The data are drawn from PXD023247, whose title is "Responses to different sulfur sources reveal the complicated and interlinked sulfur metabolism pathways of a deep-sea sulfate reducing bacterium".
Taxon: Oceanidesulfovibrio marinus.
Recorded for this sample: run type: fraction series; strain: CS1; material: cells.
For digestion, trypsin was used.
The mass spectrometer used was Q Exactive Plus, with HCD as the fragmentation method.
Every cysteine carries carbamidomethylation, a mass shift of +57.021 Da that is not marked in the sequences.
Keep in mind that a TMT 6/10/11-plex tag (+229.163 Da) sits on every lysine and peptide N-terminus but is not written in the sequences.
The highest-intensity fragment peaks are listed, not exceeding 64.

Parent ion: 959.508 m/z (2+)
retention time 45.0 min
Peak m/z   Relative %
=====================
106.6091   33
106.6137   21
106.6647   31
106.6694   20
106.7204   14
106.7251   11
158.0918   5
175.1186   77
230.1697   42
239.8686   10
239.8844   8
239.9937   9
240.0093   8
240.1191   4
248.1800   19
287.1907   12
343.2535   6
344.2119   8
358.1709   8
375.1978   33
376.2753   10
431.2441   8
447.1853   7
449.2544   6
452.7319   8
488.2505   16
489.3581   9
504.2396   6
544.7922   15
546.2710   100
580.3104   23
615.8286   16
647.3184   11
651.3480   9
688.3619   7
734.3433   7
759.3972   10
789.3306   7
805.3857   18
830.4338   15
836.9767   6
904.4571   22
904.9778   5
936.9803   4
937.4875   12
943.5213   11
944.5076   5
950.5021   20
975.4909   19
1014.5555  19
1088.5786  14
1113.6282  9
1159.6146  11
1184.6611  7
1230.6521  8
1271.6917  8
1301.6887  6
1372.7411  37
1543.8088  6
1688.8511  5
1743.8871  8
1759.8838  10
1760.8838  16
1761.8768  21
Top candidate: GGSDTSAVALAAALEAER [99%]
Modified residues: only the fixed ones
Chemical formula: C77[13C]4H137N22[15N]O30
Calculated monoisotopic mass: 1917.0006 Da
Bonds covered: 16 of 17
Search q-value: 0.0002
Observed mass: 1917.001 Da
Ions assigned:
mz,ion
546.2710,b4
175.1186,y1
230.1697,whole tag
1372.7411,y14
375.1978,y3
904.4571,b8
950.5021,precursor-H2O++
1014.5555,y10
975.4909,b9
805.3857,b7
830.4338,y8
1088.5786,b10
287.1907,b1
1159.6146,b11
647.3184,b5
943.5213,y9
759.3972,y7
1113.6282,y11
344.2119,b2
1230.6521,b12
1743.8871,b17
431.2441,b3
358.1709,y3-NH3
1271.6917,y13
688.3619,y6
734.3433,b6
1184.6611,y12
1543.8088,b15
504.2396,y4
1301.6887,b13
158.0918,y1-NH3